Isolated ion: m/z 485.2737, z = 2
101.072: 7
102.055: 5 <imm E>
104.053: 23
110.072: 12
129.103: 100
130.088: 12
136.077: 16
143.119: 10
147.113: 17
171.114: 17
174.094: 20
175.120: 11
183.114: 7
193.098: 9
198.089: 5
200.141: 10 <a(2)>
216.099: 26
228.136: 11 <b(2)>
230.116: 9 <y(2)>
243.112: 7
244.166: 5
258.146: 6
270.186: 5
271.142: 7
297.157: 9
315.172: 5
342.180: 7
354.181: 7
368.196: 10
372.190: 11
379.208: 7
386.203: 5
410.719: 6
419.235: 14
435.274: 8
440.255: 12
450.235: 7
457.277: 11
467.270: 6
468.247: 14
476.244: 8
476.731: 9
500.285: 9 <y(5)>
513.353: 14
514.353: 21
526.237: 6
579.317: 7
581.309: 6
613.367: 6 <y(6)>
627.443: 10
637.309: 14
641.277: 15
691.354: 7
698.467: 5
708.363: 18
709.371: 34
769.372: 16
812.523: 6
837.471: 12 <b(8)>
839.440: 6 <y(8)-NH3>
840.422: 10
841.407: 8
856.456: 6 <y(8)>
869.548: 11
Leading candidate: INELAAKPN (0.80) / something unlisted (0.20)
Measured neutral mass: 968.533 Da

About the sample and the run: The sample under study is from Acididesulfobacillus acetoxydans. Digested with trypsin. The fragmentation method was HCD, and the measurements were made on Orbitrap Exploris 480.